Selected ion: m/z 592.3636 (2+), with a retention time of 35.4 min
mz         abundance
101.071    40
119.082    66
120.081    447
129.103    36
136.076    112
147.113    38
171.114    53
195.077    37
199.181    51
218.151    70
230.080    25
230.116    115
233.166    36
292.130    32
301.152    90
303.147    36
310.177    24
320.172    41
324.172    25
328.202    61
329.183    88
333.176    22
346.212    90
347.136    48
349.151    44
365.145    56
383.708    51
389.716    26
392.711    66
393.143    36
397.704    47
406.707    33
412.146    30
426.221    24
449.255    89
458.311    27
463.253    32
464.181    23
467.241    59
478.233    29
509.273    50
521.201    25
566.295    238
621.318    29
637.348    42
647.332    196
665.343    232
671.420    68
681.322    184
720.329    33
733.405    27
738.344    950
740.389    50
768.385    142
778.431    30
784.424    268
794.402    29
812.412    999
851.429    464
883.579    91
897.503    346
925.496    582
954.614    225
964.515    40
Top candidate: not identified

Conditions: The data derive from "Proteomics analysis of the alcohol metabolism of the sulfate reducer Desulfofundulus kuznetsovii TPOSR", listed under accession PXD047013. Taxon: Desulfofundulus sp. TPOSR. Experimental condition: strain: TPOSR (DSM 110707); genome: GCF_011393055.1; material: cells; treatment: lactate (20 mM) as electron donor; time: mid-exponential phase. Cleaved with trypsin. The instrument was Orbitrap Exploris 480, and the fragmentation method was HCD.